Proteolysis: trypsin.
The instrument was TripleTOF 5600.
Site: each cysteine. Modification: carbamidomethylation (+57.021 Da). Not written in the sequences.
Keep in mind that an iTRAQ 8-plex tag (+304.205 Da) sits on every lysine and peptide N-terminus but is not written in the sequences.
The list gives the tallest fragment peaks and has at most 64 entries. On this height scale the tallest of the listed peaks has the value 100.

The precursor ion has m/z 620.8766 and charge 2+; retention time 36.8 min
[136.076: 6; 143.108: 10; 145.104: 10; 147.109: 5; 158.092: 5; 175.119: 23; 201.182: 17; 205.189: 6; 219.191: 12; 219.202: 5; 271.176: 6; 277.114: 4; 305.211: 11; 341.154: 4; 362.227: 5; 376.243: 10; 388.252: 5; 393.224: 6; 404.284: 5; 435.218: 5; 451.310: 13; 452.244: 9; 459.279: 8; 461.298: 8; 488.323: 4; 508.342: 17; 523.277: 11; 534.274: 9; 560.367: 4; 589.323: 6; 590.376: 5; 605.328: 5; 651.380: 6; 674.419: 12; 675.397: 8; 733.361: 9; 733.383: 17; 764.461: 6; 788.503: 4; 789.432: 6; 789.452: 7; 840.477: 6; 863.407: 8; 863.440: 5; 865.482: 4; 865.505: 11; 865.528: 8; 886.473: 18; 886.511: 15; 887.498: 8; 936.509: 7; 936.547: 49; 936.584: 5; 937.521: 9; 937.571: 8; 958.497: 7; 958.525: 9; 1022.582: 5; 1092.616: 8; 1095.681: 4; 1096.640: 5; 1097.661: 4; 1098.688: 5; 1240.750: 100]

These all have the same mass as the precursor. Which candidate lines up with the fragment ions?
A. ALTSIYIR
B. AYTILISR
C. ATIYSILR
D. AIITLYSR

Which one? C, ATIYSILR. Matched b and y ions: 5 for A, 4 for B, 8 for C and 3 for D.

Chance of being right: 99%
What each peak is:
175.119 y1
488.323 y4
651.380 y5
764.461 y6
865.505 y7
376.243 b1
590.376 b3
840.477 b5
158.092 y1-NH3
271.176 y2-NH3
459.279 b2-H2O
1240.750 prec
136.076 immonium Y
305.211 tag ion